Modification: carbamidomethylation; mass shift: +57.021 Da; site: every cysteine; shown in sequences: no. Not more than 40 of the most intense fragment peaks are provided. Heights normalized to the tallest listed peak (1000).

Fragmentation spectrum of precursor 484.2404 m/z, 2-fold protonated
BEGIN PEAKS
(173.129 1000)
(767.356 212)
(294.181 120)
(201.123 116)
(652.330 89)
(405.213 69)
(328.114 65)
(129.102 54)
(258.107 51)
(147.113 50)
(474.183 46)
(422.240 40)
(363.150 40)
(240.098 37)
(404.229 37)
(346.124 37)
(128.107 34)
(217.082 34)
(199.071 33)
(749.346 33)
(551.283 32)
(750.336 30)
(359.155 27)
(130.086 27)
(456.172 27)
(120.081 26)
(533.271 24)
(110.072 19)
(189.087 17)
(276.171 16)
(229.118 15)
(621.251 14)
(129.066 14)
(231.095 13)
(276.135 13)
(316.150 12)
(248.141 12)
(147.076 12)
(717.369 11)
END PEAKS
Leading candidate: SLDTEQFK
Chance of being right: 99%
PTMs: none | Calculated monoisotopic mass: 966.4658 Da | Precursor error: +0.4 ppm | Bonds covered: 6 of 7 | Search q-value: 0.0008 | Protein match: Leukotriene A-4 hydrolase isoform X1 (LOC118266432, A0A9R0EHW0) | Protein positions: 490-497 | Observed mass: 966.466 Da | Order not fixed by the main ion series: S1-L2
Peaks accounted for:
- a2, 173.129
- y6, 767.356
- y2, 294.181
- b2, 201.123
- y5, 652.330
- y3-NH3, 405.213
- internal DTE-H2O, 328.114
- y1-H2O, 129.102
- internal EQ, 258.107
- y1, 147.113
- internal DTEQ, 474.183
- y3, 422.240
- internal EQ-H2O, 240.098
- y3-H2O, 404.229
- internal DTE, 346.124
- internal DT, 217.082
- internal DT-H2O, 199.071
- y6-H2O, 749.346
- y4, 551.283
- y6-NH3, 750.336
- internal TEQ, 359.155
- y1-NH3, 130.086
- Imm-F, 120.081
- y4-H2O, 533.271
- internal DT-CO, 189.087
- y2-H2O, 276.171
- internal LD, 229.118
- internal QF, 276.135
- b3, 316.150
- internal QF-CO, 248.141

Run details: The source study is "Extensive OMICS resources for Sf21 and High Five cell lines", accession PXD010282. The study covers Spodoptera frugiperda and Trichoplusia ni. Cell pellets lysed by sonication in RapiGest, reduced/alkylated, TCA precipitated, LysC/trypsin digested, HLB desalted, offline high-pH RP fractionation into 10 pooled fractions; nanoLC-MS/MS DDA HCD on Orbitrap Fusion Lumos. Sample details: strain: Sf21; material: cells; extract: tryptic peptides, high pH reversed-phase prefractionated; method: MaxQuant Andromeda peak list, HCD FTMS. Proteolysis: trypsin. Charge deconvolution was applied to those fragments whose charge was readable.